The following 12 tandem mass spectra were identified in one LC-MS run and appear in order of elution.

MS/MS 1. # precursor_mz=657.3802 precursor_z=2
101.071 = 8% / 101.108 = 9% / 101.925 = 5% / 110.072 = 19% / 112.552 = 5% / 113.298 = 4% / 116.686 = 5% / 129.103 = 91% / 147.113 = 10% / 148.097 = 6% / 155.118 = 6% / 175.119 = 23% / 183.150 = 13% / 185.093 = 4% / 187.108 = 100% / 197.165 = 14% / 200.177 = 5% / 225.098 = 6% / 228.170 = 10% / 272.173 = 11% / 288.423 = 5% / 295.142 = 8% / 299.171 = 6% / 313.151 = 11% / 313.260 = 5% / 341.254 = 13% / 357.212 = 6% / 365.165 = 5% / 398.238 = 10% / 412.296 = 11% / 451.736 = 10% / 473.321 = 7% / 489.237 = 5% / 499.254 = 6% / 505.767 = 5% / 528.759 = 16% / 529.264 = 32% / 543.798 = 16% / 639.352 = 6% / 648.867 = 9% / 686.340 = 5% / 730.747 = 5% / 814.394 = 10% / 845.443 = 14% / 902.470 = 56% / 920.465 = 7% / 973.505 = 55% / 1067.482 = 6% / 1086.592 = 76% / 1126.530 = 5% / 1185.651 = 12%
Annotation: y11 at 1086.592 | y9 at 902.470 | y10 at 973.505 | y1 at 175.119 | y11^2+ at 543.798 | y8 at 845.443 | b3 at 341.254 | y12 at 1185.651 | b4 at 412.296 | y9^2+ at 451.736 | b2 at 228.170 | prec-NH3^2+ at 648.867 | a1 at 101.108 | y4 at 473.321 | int LAGG at 299.171 | a3 at 313.260 | a2 at 200.177
Assignment: KVLAGGGEEAVKR
Assignment confidence: 0.99
Mods: none; Formula: C56H100N18O18; Share of listed intensity explained: 42%; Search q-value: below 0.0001

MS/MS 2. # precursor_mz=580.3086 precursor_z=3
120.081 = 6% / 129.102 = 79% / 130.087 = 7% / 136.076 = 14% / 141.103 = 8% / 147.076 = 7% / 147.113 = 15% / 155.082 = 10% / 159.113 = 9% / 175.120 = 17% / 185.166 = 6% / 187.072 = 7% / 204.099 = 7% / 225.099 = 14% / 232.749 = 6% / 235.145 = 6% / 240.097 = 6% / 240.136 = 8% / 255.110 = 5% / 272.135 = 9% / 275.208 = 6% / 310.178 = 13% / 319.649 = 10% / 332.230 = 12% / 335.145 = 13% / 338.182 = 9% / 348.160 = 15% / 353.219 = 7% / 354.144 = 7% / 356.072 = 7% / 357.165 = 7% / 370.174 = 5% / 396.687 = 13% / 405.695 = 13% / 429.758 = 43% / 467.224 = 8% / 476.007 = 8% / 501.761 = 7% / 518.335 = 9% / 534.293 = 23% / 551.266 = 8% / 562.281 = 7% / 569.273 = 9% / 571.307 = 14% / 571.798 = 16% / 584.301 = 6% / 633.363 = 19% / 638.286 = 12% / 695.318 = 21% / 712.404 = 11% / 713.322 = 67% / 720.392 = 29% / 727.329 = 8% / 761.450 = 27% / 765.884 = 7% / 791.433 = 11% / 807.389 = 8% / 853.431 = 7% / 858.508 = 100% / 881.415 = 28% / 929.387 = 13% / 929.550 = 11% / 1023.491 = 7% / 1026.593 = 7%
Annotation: y9 at 858.508 | y1-H2O at 129.102 | b8 at 713.322 | y9^2+ at 429.758 | b10 at 881.415 | y8 at 761.450 | b8-H2O at 695.318 | y1 at 147.113 | b8-H2O^2+ at 348.160 | b2 at 225.099 | b9-H2O^2+ at 396.687 | b9^2+ at 405.695 | b7-H2O at 638.286 | y10 at 929.550 | int GP at 155.082 | b7-H2O^2+ at 319.649 | b6 at 569.273 | b3 at 338.182 | y5 at 518.335 | b6-H2O at 551.266 | y1-NH3 at 130.087 | b8^2+ at 357.165 | y11 at 1026.593 | y2 at 275.208
Assignment: HSISSGSGPAPGSVSGVKK
Assignment confidence: 0.99
Mods: none; Formula: C73H123N23O26; Share of listed intensity explained: 58%; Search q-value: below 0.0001

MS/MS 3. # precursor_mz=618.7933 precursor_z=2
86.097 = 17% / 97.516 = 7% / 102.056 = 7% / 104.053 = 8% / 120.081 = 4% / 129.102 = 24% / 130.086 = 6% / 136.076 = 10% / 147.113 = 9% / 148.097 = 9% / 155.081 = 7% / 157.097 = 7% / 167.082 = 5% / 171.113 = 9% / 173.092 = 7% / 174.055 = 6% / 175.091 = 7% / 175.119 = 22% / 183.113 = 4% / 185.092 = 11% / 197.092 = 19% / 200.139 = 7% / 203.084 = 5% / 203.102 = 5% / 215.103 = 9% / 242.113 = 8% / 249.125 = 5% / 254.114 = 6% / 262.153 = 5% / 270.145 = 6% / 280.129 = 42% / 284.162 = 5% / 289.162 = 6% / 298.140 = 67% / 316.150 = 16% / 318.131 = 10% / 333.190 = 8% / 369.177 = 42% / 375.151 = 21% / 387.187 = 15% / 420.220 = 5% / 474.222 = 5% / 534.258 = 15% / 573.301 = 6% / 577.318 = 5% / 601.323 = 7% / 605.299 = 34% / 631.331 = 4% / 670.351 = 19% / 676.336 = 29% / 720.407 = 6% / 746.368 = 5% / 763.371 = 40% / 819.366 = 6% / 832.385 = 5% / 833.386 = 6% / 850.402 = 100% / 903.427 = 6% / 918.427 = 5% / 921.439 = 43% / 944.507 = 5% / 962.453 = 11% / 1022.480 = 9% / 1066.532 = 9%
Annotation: y9 at 850.402 | b3-H2O at 298.140 | y10 at 921.439 | b4-H2O at 369.177 | y8 at 763.371 | y6 at 605.299 | y7 at 676.336 | y1 at 175.119 | b2-H2O at 197.092 | b3 at 316.150 | b4 at 387.187 | y5 at 534.258 | int TT-H2O at 185.092 | b2 at 215.103 | y11 at 1022.480 | y3 at 333.190 | int TA at 173.092 | int TA-H2O at 155.081 | y10-H2O at 903.427 | y9-NH3 at 833.386 | y9-H2O at 832.385 | y4 at 420.220 | b5 at 474.222 | y2 at 262.153 | int TT at 203.102
Assignment: (+42.01)-ATTASSAANSASR
Assignment confidence: 0.99
Mods: acetylation on the N-terminus; Formula: C47H81N17O22; Share of listed intensity explained: 60%; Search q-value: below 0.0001

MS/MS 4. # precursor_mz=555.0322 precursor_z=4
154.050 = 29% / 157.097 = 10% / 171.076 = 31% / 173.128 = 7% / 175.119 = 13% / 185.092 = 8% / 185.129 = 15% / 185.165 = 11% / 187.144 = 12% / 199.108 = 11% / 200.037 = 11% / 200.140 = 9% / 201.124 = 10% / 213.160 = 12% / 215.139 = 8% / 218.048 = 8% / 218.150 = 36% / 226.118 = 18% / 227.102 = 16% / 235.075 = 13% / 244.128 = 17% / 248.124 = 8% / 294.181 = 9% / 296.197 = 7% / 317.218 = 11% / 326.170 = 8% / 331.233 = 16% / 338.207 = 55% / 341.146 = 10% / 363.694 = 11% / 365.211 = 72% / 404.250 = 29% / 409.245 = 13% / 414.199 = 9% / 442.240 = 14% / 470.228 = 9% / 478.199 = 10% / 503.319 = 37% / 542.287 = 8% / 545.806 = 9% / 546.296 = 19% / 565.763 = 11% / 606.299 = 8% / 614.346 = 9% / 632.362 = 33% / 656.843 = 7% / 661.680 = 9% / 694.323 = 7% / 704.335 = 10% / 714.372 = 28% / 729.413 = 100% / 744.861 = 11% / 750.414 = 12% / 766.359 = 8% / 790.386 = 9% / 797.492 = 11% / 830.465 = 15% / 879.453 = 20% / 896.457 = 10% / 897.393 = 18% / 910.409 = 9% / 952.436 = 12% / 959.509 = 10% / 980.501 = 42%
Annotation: y7 at 729.413 | y7^2+ at 365.211 | y5 at 503.319 | y6 at 632.362 | b2-CH4SO at 171.076 | y4 at 404.250 | y13^2+ at 714.372 | int VSG-H2O at 226.118 | int VSG at 244.128 | y8 at 830.465 | b2 at 235.075 | b13^2+ at 744.861 | b10^2+ at 565.763 | y3 at 317.218 | b4 at 478.199 | int PQD at 341.146 | y9 at 959.509 | y6-H2O at 614.346 | b4-CH4SO at 414.199 | b7 at 790.386 | y18^3+ at 661.680 | int PEVSG at 470.228 | int PEV at 326.170 | b5 at 606.299 | y12-H2O^2+ at 656.843 | b12^2+ at 694.323
Assignment: SM(+15.99)KDKPSPQDKETPEVSGLK
Assignment confidence: 0.99
Mods: oxidation on M2; Formula: C93H157N25O35S; Share of listed intensity explained: 49%; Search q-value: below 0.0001

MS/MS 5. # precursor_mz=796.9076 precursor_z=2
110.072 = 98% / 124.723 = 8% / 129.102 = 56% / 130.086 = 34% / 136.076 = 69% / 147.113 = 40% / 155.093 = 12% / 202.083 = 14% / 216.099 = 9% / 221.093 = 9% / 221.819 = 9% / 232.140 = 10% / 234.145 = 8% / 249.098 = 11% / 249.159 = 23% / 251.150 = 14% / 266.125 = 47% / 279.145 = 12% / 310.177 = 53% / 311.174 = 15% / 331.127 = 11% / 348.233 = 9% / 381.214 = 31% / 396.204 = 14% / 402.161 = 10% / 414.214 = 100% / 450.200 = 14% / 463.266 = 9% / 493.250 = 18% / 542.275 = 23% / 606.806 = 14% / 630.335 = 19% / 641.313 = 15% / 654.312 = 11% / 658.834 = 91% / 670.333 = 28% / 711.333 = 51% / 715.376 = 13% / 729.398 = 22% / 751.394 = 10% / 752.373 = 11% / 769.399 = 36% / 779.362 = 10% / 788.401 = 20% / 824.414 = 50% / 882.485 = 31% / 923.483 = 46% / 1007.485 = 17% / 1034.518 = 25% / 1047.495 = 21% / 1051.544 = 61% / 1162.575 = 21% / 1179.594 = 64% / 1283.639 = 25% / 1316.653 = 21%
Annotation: b3 at 414.214 | imm H at 110.072 | y11^2+ at 658.834 | imm Y at 136.076 | y10 at 1179.594 | y9 at 1051.544 | y1-H2O at 129.102 | y2 at 310.177 | y6 at 711.333 | y7 at 824.414 | int HQ at 266.125 | y8 at 923.483 | y1 at 147.113 | b6 at 769.399 | y1-NH3 at 130.086 | y3 at 381.214 | b7 at 882.485 | b5 at 670.333 | b11 at 1283.639 | y9-NH3 at 1034.518 | a2 at 249.159 | b4 at 542.275 | y10-NH3 at 1162.575 | y11 at 1316.653 | prec-NH3^2+ at 788.401 | int HQQV at 493.250 | int SN at 202.083 | int LH at 251.150 | b3-H2O at 396.204 | b10^2+ at 606.806 | y12^2+ at 715.376 | b6-NH3 at 752.373 | int SNE at 331.127 | int SNEA at 402.161 | b6-H2O at 751.394
Assignment: YLHQQVISNEAYK
Assignment confidence: 0.99
Mods: none; Formula: C72H109N19O22; Share of listed intensity explained: 84%; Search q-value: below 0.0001

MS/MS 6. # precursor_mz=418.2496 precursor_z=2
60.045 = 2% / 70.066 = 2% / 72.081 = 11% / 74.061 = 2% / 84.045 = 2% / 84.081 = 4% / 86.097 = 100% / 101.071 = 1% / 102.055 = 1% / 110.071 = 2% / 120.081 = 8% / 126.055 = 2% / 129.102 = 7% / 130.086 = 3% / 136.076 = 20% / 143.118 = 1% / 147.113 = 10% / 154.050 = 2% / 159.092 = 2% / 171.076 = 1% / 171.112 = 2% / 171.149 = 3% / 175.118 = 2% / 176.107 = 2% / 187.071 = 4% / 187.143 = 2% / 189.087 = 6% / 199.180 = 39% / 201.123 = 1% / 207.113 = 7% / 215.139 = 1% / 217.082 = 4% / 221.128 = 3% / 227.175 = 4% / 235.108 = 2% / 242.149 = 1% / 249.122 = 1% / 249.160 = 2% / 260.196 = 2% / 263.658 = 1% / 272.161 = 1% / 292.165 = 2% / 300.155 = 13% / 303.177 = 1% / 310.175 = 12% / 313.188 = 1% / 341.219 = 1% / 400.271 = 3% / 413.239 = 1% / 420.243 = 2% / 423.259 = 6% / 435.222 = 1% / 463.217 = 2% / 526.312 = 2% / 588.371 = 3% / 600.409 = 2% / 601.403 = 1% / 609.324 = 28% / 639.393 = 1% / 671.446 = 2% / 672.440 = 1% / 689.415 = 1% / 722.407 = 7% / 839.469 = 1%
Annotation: imm L/I at 86.097 | a2 at 199.180 | y5 at 609.324 | imm Y at 136.076 | int IGE at 300.155 | y2 at 310.175 | y1 at 147.113 | y6 at 722.407 | y1-H2O at 129.102 | y3 at 423.259 | b2 at 227.175 | imm K-NH3 at 84.081 | int GE at 187.071 | y1-NH3 at 130.086 | y2-H2O at 292.165 | imm E-H2O at 84.045 | int GELY at 463.217 | int IG at 171.112 | int IG-CO at 143.118 | imm E at 102.055 | b4 at 413.239
Assignment: LIGELYK
Assignment confidence: 0.98
Mods: none; Formula: C40H66N8O11; Share of listed intensity explained: 72%; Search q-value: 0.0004

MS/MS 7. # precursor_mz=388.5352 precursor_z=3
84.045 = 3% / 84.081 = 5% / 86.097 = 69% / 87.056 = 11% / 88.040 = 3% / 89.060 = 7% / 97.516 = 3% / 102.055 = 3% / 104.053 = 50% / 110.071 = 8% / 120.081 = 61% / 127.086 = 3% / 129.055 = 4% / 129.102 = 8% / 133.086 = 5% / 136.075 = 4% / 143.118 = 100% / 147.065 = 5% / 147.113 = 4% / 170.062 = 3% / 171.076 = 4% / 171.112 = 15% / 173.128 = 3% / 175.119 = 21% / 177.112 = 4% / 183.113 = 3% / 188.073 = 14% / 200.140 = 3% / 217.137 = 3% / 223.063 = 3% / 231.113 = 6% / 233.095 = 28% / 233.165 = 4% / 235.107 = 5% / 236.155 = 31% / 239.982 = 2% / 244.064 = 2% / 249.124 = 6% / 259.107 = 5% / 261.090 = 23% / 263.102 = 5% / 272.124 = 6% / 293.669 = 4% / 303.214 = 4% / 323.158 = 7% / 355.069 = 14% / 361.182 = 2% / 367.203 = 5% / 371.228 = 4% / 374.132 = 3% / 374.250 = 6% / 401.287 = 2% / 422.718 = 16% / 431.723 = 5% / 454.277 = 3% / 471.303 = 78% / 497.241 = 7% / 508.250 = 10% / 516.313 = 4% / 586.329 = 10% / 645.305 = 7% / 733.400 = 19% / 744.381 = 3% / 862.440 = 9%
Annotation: a2 at 143.118 | y4 at 471.303 | imm L/I at 86.097 | imm F at 120.081 | imm M at 104.053 | y4^2+ at 236.155 | int ME-CO at 233.095 | int ME at 261.090 | y1 at 175.119 | y6 at 733.400 | y7-H2O^2+ at 422.718 | b2 at 171.112 | y5 at 586.329 | y7 at 862.440 | y8^2+ at 497.241 | y3 at 374.250 | int FD-CO at 235.107 | y6^2+ at 367.203 | imm K-NH3 at 84.081 | y7^2+ at 431.723 | int FD at 263.102 | y5^2+ at 293.669 | y2 at 303.214 | int AK at 200.140 | y4-NH3 at 454.277 | imm D at 88.040 | imm E at 102.055 | imm E-H2O at 84.045
Assignment: GLMEFDPAKR
Assignment confidence: 0.99
Mods: none; Formula: C51H82N14O15S; Share of listed intensity explained: 76%; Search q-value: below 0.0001

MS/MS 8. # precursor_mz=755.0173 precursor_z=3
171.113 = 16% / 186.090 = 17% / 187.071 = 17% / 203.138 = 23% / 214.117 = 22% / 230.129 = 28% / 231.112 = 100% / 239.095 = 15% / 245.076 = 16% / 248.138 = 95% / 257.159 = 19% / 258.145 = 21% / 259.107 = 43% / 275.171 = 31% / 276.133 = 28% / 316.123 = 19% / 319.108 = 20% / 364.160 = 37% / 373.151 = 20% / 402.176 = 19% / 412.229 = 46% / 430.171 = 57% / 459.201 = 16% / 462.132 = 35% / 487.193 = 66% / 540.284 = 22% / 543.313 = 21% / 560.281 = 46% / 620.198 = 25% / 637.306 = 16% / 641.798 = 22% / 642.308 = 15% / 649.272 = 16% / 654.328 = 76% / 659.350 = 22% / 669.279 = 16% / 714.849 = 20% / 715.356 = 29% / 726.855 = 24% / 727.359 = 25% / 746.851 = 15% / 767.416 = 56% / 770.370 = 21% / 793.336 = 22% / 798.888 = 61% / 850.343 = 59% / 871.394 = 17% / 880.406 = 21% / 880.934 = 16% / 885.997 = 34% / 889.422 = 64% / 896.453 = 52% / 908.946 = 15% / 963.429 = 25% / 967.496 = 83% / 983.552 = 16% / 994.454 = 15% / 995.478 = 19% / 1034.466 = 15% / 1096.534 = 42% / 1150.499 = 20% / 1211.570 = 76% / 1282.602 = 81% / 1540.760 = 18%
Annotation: a2 at 248.138 | y8 at 967.496 | y11 at 1282.602 | y5 at 654.328 | y10 at 1211.570 | b6-NH3 at 487.193 | y15^2+ at 798.888 | b10-H2O at 850.343 | b5-NH3 at 430.171 | y6 at 767.416 | y7 at 896.453 | y3 at 412.229 | b2-NH3 at 259.107 | y9 at 1096.534 | y2 at 275.171 | b2 at 276.133 | y13^2+ 13C at 727.359 | b11-H2O at 963.429 | y13^2+ at 726.855 | y11^2+ at 641.798 | b9-H2O at 793.336 | y4 at 540.284 | y14^2+ at 770.370 | y2-NH3 at 258.145 | y16^2+ at 880.406 | b4-NH3 at 373.151 | b3-NH3 at 316.123 | y2-H2O at 257.159 | int AD at 187.071 | y16-H2O^2+ at 871.394 | y5-NH3 at 637.306 | b7-H2O at 649.272 | int DE at 245.076 | int GL at 171.113 | y20^2+ at 994.454 | b12-H2O at 1034.466
Assignment: QFGGGGYGSGLADEAELNQHQK
Assignment confidence: 0.99
Mods: none; Formula: C96H143N29O35; Share of listed intensity explained: 64%; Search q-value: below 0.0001; Source protein: SH3 domain-containing protein 2 (SH3P2, Q8VWF1); Location: 25-46

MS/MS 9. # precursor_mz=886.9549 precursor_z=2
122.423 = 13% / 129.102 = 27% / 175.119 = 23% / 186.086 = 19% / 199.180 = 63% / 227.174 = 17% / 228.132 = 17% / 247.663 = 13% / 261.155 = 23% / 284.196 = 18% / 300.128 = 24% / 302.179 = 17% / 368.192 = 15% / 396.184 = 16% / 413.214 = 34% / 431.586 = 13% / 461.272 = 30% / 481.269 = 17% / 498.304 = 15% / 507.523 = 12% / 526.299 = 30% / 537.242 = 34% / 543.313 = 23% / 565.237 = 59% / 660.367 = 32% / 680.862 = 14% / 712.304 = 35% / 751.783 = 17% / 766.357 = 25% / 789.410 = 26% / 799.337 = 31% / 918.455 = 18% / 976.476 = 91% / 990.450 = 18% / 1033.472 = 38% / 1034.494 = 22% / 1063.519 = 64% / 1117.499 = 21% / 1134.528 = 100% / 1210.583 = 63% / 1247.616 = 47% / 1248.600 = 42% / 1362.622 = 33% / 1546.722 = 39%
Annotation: y10 at 1134.528 | a2 at 199.180 | y11 at 1247.616 | y15 at 1546.722 | y9 at 1033.472 | y6 at 660.367 | y4 at 461.272 | b6 at 526.299 | y1-H2O at 129.102 | y7 at 789.410 | int GGGQ at 300.128 | y2 at 261.155 | y10-NH3 at 1117.499 | y8 at 918.455 | b3 at 284.196 | b2 at 227.174 | int LGG at 228.132 | a6 at 498.304
Assignment: ILGGGQITDEEAQSLNK
Assignment confidence: 0.99
Mods: none; Formula: C74H125N21O29; Share of listed intensity explained: 43%; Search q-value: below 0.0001

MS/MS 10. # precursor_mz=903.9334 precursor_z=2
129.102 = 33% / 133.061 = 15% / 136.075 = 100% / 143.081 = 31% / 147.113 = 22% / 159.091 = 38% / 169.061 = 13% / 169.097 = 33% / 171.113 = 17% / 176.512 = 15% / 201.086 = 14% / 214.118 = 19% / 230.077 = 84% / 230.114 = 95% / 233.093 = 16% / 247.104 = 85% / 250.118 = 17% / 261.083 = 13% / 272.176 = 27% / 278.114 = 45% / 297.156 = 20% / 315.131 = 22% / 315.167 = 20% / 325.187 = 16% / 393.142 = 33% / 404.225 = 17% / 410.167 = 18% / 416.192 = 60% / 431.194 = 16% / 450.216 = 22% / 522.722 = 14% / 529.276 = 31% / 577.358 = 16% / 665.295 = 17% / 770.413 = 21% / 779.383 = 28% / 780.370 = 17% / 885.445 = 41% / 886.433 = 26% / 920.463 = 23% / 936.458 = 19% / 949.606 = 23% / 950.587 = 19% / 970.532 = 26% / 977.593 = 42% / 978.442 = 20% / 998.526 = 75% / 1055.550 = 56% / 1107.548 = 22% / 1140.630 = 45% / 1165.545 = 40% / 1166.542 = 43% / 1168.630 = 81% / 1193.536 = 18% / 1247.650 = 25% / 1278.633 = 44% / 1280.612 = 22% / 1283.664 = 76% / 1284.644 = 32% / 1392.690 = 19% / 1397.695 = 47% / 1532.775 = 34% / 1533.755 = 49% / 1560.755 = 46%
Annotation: imm Y at 136.075 | y2 at 247.104 | y2-NH3 at 230.077 | b12 at 1168.630 | b13 at 1283.664 | b10 at 998.526 | b11 at 1055.550 | b14 at 1397.695 | b15 at 1560.755 | a12 at 1140.630 | int NY at 278.114 | b9 at 885.445 | a15 at 1532.775 | y3-NH3 at 393.142 | b2 at 143.081 | a10 at 970.532 | b8 at 770.413 | b4 at 315.167 | b4-H2O at 297.156 | b3 at 214.118 | y3 at 410.167 | y10 at 1193.536 | int NY-CO at 250.118 | int LG at 171.113 | y1 at 133.061
Assignment: AAATDALRDLGLDNYNN
Assignment confidence: 0.99
Mods: none; Formula: C75H119N23O29; Share of listed intensity explained: 50%; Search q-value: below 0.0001

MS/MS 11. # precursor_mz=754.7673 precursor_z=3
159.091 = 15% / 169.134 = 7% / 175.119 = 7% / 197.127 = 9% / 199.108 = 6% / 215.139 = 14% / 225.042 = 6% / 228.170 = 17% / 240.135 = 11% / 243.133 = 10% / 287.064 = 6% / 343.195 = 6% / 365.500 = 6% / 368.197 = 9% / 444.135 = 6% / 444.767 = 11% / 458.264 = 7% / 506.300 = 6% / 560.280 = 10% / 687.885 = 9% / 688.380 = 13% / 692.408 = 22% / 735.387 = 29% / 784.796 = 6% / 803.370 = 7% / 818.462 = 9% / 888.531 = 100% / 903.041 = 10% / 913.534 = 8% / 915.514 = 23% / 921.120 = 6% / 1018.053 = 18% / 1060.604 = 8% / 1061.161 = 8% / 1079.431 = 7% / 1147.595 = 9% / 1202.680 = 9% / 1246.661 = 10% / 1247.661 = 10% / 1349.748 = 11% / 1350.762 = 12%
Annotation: y8 at 888.531 | y6 at 692.408 | y18^2+ at 1018.053 | b2 at 228.170 | int TL at 215.139 | b12^2+ 13C at 688.380 | y12 13C at 1350.762 | y12 at 1349.748 | y8^2+ at 444.767 | b11 13C at 1247.661 | b11 at 1246.661 | y16^2+ at 903.041 | b12^2+ at 687.885 | int PV at 197.127 | y11 at 1202.680 | b9 at 1060.604 | b8 at 913.534 | int PV-CO at 169.134 | int DKTL at 458.264 | y1 at 175.119 | b3 at 343.195
Assignment: VKDDKTLLFGEKPVTVFGIR
Assignment confidence: 0.90
Mods: none; Formula: C105H172N26O29; Share of listed intensity explained: 62%; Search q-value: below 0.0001

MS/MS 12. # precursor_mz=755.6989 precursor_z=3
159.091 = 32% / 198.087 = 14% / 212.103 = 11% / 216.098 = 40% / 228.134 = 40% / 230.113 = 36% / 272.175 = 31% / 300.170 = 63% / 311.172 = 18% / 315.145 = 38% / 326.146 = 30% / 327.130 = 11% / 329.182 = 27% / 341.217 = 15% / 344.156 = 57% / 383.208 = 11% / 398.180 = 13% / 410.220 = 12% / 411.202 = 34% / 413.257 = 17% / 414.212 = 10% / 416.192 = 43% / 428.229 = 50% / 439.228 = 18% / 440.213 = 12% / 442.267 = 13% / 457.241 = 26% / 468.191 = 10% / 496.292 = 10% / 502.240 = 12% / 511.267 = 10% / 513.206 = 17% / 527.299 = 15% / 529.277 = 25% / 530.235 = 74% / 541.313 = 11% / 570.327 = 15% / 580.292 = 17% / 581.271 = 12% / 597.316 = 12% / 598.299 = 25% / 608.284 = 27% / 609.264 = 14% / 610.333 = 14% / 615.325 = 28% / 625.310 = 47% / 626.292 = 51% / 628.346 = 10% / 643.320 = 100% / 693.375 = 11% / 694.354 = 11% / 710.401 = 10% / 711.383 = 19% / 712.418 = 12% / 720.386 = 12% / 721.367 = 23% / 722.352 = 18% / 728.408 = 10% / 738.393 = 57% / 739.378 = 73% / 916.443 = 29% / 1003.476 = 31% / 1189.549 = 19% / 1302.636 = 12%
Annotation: b2 at 228.134 | imm W at 159.091 | y8 at 1003.476 | y7 at 916.443 | b3 at 329.182 | y9 at 1189.549 | b3-H2O at 311.172 | y8^2+ at 502.240 | y10 at 1302.636
Assignment: INTYGGEDILWSPYGTHWR
Assignment confidence: 0.90
Mods: none; Formula: C105H145N27O30; Share of listed intensity explained: 14%; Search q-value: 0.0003

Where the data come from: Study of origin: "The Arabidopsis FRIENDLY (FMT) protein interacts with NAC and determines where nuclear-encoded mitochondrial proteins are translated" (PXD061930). The sample analysed here came from Arabidopsis thaliana. The study asks which proteins are near the Arabidopsis FRIENDLY (FMT) protein during translation, using TurboID proximity labelling. Seedlings expressing Turbo-FMT or the Turbo-YFP control were labelled with biotin, with or without prior cycloheximide to block translation. Biotinylated proteins were purified and identified by LC-MS/MS. Experimental condition: material: seedlings; time: 8 days growth, 6 h biotin labelling; medium: liquid medium; extract: streptavidin-purified biotinylated proteins, on-bead trypsin digest. Proteins were subjected to digestion with trypsin. Analysis was carried out on Q Exactive Plus.